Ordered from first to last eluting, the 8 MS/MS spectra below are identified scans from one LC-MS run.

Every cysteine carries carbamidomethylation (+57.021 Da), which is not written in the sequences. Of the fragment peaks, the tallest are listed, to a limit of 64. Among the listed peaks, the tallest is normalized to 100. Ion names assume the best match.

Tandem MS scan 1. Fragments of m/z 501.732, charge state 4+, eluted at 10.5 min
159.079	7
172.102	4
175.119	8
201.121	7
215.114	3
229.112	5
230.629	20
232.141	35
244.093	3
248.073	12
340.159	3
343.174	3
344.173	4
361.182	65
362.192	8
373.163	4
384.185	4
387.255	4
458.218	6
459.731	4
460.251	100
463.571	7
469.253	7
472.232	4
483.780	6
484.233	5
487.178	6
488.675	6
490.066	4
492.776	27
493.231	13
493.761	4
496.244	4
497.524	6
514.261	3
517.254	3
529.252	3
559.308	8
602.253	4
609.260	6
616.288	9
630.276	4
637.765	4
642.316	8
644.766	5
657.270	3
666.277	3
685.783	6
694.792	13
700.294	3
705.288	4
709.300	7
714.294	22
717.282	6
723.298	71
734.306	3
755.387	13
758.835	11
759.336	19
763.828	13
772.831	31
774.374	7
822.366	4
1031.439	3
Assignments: 175.12 y1; 232.14 y2; 361.18 y3; 460.25 y4; 230.63 y4++; 602.25 b6; 717.28 b7; 1031.44 b10; 609.26 b12++; 637.77 b13++; 666.28 b14++; 694.79 b15++; 723.30 b16++; 772.83 b17++; 822.37 b18++; 215.11 y2-NH3; 343.17 y3-H2O; 657.27 b14-H2O++; 685.78 b15-H2O++; 714.29 b16-H2O++; 763.83 b17-H2O++; 244.09 int(AGD)
Candidates, best first:
  SAGDRDDKGEGEGGGGVVEGR (secure)
Elemental formula: C77H126N28O35 | Theoretical neutral mass: 2002.8940 Da

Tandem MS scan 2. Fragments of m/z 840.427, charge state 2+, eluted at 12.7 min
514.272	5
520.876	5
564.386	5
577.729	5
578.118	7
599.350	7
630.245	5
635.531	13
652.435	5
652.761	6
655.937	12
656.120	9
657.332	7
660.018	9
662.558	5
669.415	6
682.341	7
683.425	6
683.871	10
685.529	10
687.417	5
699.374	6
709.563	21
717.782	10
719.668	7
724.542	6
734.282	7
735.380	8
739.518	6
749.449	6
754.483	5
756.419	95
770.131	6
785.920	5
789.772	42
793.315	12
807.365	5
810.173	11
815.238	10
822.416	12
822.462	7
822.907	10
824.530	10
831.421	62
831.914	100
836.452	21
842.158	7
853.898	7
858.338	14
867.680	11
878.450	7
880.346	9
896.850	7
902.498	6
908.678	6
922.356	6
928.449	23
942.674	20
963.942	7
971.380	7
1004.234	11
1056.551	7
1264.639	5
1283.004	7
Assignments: 657.33 y6; 928.45 y9; 1056.55 y10; 1264.64 y12; 735.38 b7-NH3; 831.42 p-H2O++; 831.91 p-NH3++
Candidates, best first:
  QSLSAHKGDVPNAEAR (probable)
Elemental formula: C69H114N24O25 | Theoretical neutral mass: 1678.8387 Da

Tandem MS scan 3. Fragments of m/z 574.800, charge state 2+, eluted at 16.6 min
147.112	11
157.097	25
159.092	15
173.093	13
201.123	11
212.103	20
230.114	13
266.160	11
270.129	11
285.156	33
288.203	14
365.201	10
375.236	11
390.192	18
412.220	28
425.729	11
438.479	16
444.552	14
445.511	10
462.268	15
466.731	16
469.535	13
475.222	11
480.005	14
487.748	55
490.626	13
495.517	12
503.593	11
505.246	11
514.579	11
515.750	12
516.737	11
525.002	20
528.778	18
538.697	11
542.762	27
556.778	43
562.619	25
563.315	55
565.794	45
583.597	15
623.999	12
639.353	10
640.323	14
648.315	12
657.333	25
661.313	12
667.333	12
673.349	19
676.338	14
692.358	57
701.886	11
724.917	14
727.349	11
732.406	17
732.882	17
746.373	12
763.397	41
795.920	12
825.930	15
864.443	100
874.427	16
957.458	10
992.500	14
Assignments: 288.20 y2; 375.24 y3; 462.27 y4; 563.32 y5; 692.36 y6; 763.40 y7; 864.44 y8; 992.50 y9; 157.10 b2; 285.16 b3; 746.37 y7-NH3; 487.75 y9-H2O++; 957.46 b10-NH3; 565.79 p-H2O++
Candidates, best first:
  GVQTAETSSLR (secure)
Elemental formula: C46H81N15O19 | Theoretical neutral mass: 1147.5833 Da

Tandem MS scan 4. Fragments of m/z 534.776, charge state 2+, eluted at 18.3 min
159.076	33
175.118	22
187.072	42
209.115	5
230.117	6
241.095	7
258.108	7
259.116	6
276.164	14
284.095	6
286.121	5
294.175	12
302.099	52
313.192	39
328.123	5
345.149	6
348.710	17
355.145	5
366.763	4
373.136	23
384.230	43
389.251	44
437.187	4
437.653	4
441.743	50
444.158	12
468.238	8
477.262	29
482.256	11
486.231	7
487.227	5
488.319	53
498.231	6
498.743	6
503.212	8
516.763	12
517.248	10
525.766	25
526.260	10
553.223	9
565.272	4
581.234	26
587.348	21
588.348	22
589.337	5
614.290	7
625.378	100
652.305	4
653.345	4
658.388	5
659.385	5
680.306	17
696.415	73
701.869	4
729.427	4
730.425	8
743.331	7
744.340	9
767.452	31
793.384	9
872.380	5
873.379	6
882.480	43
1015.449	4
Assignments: 175.12 y1; 276.16 y2; 389.25 y3; 488.32 y4; 625.38 y5; 313.19 y5++; 696.42 y6; 348.71 y6++; 767.45 y7; 384.23 y7++; 882.48 y8; 441.74 y8++; 477.26 y9++; 187.07 b2; 302.10 b3; 373.14 b4; 581.23 b6; 680.31 b7; 793.38 b8; 159.08 a2; 652.31 a7; 525.77 p-H2O++; 526.26 p-NH3++; 258.11 int(ADA)
Candidates, best first:
  DADAAHVLTR (secure)
Elemental formula: C44H73N15O16 | Theoretical neutral mass: 1067.5360 Da

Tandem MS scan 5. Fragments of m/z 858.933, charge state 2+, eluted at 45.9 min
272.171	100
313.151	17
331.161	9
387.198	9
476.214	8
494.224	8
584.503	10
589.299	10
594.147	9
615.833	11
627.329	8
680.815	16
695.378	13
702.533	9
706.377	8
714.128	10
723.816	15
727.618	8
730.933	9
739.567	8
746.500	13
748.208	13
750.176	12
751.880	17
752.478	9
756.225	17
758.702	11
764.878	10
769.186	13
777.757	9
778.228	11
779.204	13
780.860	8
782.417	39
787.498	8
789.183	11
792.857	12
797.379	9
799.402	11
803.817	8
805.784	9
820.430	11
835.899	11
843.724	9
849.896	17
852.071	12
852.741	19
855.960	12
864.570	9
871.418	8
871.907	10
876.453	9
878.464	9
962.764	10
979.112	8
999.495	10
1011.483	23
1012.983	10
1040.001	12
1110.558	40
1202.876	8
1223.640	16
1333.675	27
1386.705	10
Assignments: 272.17 y2; 387.20 y3; 782.42 y7; 1011.48 y9; 1110.56 y10; 1223.64 y11; 1386.71 y12; 331.16 b4; 494.22 b5; 706.38 b7; 820.43 b8; 313.15 b4-H2O; 476.21 b5-H2O; 589.30 b6-H2O
Candidates, best first:
  GTTAYLVNDPNAIDPR (secure)
Elemental formula: C74H117N21O26 | Theoretical neutral mass: 1715.8479 Da

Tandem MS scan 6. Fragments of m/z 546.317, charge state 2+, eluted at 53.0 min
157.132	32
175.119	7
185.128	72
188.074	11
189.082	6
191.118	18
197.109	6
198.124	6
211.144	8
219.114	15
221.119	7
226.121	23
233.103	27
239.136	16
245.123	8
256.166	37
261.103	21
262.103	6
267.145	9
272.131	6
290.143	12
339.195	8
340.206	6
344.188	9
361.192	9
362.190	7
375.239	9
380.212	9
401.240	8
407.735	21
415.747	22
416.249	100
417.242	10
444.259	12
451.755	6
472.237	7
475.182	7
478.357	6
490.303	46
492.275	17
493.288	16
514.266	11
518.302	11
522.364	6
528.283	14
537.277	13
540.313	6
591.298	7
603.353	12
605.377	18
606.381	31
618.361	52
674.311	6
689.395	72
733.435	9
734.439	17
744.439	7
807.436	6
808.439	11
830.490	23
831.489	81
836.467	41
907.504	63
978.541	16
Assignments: 490.30 y4; 618.36 y6; 689.40 y7; 836.47 y8; 907.50 y9; 978.54 y10; 185.13 b2; 256.17 b3; 375.24 y3-H2O; 157.13 a2
Candidates, best first:
  LAAFAGAPFVK (secure)
Elemental formula: C54H82N12O12 | Theoretical neutral mass: 1090.6175 Da

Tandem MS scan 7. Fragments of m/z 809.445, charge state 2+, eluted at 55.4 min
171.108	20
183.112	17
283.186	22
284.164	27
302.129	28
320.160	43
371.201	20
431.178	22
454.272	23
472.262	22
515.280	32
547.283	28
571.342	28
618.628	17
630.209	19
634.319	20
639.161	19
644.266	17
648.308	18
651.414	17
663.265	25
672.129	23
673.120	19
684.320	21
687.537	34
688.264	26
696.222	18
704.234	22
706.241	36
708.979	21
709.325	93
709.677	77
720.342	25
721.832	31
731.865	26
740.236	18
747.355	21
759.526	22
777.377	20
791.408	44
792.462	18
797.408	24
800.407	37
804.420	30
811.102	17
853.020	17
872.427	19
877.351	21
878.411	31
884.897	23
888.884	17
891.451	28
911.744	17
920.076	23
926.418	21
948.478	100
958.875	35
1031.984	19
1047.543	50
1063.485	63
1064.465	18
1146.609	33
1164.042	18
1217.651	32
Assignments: 547.28 y5; 634.32 y6; 804.42 y8; 891.45 y9; 948.48 y10; 1047.54 y11; 1146.61 y12; 1217.65 y13; 571.34 b6; 284.16 b3-H2O
Candidates, best first:
  TSLVAVVGSGLSPTSSR (secure)
Elemental formula: C68H120N20O25 | Theoretical neutral mass: 1616.8733 Da

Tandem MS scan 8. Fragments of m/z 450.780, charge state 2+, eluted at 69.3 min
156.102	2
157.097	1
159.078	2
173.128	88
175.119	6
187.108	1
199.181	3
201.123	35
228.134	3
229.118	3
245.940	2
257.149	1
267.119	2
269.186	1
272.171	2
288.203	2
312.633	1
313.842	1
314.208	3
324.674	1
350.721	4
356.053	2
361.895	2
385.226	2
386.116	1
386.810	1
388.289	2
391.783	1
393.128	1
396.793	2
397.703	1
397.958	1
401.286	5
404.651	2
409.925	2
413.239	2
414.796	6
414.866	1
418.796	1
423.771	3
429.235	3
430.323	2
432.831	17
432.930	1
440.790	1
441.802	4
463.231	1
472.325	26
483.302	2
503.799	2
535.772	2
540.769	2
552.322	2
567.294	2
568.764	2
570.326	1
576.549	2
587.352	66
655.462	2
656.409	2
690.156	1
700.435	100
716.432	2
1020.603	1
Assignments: 175.12 y1; 288.20 y2; 401.29 y3; 472.33 y4; 587.35 y5; 700.44 y6; 350.72 y6++; 201.12 b2; 314.21 b3; 429.24 b4; 570.33 y5-NH3; 173.13 a2; 229.12 int(ID); 413.24 int(LIDA)
Candidates, best first:
  SLIDALLR (secure)
Elemental formula: C40H73N11O12 | Theoretical neutral mass: 899.5440 Da

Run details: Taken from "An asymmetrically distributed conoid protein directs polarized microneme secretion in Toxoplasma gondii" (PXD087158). The specimen is from Toxoplasma gondii ME49. Sample conditions: extract: streptavidin enrichment of biotinylated proteins, in-gel tryptic digest. Proteins were cut into peptides with trypsin.